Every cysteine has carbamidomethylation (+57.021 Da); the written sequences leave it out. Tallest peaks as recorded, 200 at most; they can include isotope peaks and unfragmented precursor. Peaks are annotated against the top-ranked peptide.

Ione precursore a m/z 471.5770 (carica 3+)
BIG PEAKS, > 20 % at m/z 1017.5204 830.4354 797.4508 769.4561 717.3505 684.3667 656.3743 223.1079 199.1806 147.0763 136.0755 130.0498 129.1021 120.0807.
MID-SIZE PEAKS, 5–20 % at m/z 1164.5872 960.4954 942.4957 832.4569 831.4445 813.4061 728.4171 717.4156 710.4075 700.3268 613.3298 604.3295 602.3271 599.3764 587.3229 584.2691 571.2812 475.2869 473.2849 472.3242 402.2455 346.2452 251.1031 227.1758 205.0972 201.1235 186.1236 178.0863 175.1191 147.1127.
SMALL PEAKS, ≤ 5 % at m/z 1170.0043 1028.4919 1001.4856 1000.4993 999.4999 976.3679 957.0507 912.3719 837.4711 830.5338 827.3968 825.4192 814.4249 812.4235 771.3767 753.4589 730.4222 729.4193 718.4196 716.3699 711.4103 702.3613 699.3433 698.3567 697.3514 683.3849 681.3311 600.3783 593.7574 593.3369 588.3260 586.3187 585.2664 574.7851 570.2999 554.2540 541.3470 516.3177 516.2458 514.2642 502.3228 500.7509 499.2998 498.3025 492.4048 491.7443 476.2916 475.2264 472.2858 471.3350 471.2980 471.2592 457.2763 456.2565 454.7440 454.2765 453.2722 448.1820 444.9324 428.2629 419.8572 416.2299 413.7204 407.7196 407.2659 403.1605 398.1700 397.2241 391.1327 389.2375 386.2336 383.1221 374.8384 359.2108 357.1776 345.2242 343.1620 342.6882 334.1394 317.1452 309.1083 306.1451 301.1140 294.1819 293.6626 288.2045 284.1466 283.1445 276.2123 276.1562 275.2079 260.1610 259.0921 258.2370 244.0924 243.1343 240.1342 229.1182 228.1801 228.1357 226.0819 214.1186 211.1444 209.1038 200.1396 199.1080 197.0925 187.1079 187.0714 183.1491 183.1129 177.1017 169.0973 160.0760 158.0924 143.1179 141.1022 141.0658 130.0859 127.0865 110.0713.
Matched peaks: 175.1191 y1+ +R, 288.2045 y2+ +I, 345.2242 y3+ +G, 402.2455 y4+ +G, 473.2849 y5+ +A, 587.3229 y6+ +N, 716.3699 y7+ +E, 584.2691 b4+, 697.3514 b5+ +L, 158.0924 y1-NH3+, 456.2565 y5-NH3+, 570.2999 y6-NH3+, 699.3433 y7-NH3+, 812.4235 y8-NH3+, 554.2540 b10-H2O++, 136.0755 immonium Y, 588.3260 y6+ isotope, 698.3567 b5+ isotope
Peptide call: KYYELENAGGIR
Confidence: fairly high, 90%
Runners-up: none
Calculated mass: 1411.7096 Da
Mass error: -0.3 ppm
Share of listed intensity explained: 7%
Backbone bonds with an ion: 8 of 11
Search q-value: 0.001
Precursor neutral mass: 1411.709 Da
Residues whose order the peaks leave open: K1-E4

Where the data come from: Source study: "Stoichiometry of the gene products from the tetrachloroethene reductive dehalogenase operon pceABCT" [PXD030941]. The peptides come from proteins digested with trypsin. For these measurements the instrument was Orbitrap Exploris 480.